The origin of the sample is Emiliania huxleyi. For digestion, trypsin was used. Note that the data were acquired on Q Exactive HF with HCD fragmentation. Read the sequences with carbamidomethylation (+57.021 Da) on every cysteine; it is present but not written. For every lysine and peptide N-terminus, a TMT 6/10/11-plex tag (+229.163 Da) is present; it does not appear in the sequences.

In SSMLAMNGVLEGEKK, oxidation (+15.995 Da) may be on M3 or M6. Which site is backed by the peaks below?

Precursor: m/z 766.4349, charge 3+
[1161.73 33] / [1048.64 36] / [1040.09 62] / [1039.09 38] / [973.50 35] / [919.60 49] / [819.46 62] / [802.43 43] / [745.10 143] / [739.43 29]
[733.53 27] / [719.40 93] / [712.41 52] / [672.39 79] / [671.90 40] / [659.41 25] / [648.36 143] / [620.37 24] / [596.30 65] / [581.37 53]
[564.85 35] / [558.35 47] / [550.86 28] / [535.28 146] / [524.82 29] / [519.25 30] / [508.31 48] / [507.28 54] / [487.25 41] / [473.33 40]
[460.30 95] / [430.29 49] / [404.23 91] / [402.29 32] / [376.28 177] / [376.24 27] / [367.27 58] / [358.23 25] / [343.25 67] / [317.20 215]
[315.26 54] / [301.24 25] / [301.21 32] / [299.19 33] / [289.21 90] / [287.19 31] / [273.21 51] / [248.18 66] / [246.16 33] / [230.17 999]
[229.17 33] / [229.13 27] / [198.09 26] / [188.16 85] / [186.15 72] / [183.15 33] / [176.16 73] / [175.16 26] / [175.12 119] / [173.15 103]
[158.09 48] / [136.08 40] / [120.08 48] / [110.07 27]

Modified at M6: SSMLAM(+15.99)NGVLEGEKK. Placement on M6 fits b3 at 535.28, b4 at 648.36 and b5 at 719.40; placement on M3 does not.

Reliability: 99%
Identified fragments: cleaved tag 230.17; a1 289.21; b1 317.20; y2^2 367.27; a2 376.24; y1 376.28; b2 404.23; y4^2 460.30; a3 507.28; y5^2 524.82; b3 535.28; y6^2 581.37; a4 620.37; b4 648.36; y8^2 659.41; b5 719.40; y2 733.53; p-CH4SO^3 745.10; b6-CH4SO 802.43; y4 919.60; b8-CH4SO 973.50; y5 1048.64; y6 1161.73